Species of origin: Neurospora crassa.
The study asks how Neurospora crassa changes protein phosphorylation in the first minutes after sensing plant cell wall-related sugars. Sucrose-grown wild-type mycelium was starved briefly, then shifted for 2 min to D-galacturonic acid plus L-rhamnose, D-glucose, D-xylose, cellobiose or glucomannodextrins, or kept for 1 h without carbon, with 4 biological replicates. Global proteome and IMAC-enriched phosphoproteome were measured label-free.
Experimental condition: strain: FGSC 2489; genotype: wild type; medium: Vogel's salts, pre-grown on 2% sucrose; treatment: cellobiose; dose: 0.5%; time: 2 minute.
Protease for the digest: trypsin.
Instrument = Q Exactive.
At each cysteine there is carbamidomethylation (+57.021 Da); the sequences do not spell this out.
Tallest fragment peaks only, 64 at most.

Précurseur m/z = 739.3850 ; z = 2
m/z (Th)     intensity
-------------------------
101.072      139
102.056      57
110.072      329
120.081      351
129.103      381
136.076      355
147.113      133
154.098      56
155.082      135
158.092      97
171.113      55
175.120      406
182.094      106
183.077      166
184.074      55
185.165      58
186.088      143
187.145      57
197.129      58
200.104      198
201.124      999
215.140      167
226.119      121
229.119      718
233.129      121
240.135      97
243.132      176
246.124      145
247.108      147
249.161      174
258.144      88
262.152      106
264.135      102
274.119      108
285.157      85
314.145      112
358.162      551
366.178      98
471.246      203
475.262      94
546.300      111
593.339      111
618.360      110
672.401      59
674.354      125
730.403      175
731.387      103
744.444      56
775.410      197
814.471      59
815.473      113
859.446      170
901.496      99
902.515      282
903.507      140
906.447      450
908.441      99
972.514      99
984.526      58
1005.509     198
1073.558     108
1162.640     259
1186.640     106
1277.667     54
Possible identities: {"QYLTLEHYIAAR": "90%"}
Calculated monoisotopic mass: 1476.7725 Da; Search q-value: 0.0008; Species: Neurospora crassa; Observed mass: 1476.755 Da; Residues the ladder does not order: Q1-Y2, Y8-A11
Annotation: 101.072 (a1), 102.056 (imm. E), 110.072 (imm. H), 136.076 (imm. Y), 158.092 (y1-NH3), 175.120 (y1), 264.135 (a2), 274.119 (b2-H2O), 593.339 (y5), 730.403 (y6), 859.446 (y7), 972.514 (y8), 1073.558 (y9), 1186.640 (y10)